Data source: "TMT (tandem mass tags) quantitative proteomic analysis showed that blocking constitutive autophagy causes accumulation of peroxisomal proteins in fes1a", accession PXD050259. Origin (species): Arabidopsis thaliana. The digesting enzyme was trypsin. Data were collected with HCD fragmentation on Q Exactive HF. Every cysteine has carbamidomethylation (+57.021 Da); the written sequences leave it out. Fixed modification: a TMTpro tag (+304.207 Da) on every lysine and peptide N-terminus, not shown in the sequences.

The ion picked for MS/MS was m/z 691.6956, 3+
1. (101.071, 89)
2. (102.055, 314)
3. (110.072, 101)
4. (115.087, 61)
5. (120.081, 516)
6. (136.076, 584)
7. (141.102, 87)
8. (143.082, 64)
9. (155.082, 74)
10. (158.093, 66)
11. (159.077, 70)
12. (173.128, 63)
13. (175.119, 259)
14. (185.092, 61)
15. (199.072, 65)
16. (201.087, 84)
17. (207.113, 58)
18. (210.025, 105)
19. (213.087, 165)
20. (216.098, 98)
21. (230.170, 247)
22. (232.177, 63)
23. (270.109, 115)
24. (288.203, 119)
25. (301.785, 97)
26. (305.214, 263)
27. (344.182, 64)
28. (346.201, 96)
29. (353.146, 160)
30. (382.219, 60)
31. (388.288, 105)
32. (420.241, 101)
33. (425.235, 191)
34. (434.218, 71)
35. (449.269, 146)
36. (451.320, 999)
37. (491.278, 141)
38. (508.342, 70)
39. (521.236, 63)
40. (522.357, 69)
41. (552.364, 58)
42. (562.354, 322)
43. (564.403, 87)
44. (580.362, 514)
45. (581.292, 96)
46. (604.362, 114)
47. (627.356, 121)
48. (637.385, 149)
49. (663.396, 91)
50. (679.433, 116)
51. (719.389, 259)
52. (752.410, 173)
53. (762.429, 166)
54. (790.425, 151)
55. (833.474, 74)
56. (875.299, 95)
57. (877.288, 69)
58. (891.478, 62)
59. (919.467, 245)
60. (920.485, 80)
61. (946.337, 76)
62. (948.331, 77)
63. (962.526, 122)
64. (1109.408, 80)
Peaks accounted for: 451.320 y1 +K | 580.362 y2 +E | 637.385 y3 +G | 752.410 y4 +D | 425.235 y5^2 +P | 420.241 b1 +D | 491.278 b2 +A | 604.362 b3 +I | 719.389 b4 +D | 790.425 b5 +A | 919.467 b6 +E | 562.354 y2-H2O | 762.429 a5 | 891.478 a6 | 155.082 int. GP | 159.077 int. TG | 185.092 int. PD-CO | 201.087 int. AE | 213.087 int. PD | 270.109 int. GPD | 102.055 imm(E) | 120.081 imm(F) | 305.214 intact tag
Call: DAIDAEFTGPDGEK (prob. 0.99)
Modifications: only the fixed ones | Chemical formula: C78[13C]14H143N17[15N]4O32 | Error: +4.4 ppm | Neutral mass: 2072.065 Da | Residues the ladder does not order: F7-G9